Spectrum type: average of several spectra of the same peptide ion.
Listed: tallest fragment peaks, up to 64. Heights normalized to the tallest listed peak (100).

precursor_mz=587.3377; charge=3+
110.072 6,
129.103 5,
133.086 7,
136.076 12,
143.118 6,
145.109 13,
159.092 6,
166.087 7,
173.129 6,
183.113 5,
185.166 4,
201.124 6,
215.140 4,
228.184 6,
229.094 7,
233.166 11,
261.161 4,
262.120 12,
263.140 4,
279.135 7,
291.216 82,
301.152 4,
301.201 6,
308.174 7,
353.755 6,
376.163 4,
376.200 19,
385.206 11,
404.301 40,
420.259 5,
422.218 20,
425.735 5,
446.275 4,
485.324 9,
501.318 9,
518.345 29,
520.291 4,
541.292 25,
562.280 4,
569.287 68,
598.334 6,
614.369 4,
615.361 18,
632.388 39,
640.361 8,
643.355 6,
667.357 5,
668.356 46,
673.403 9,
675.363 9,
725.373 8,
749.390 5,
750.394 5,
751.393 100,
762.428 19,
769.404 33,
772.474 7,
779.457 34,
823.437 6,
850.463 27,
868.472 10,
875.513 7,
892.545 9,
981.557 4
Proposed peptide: [iTRAQ4plex]-YNFVTVLFNNLK[iTRAQ4plex], confident
Mods: an iTRAQ 4-plex tag on the N-terminus and an iTRAQ 4-plex tag on K12; Elemental formula: C79[13C]6H130N18[15N]2O20; Calculated mass: 1758.9912 Da; Explained intensity: 78%
Peak identities: {"751.393": "b5-H2O", "291.216": "y1", "569.287": "b3", "668.356": "b4", "404.301": "y2", "632.388": "y4", "779.457": "y5", "769.404": "b5", "518.345": "y3", "850.463": "b6-H2O", "541.292": "a3", "422.218": "b2", "762.428": "y5-NH3", "615.361": "y4-NH3", "145.109": "whole tag", "262.120": "internal NF", "136.076": "imm(Y)", "233.166": "internal LF-CO", "868.472": "b6", "892.545": "y6", "501.318": "y3-NH3", "640.361": "a4", "229.094": "internal NN", "875.513": "y6-NH3", "308.174": "b1", "201.124": "internal VT", "173.129": "internal VT-CO", "183.113": "internal VT-H2O", "261.161": "internal LF", "981.557": "b7", "614.369": "y4-H2O", "376.163": "internal FNN"}

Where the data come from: The biological source of the sample is Plasmodium falciparum. Acquired with HCD fragmentation.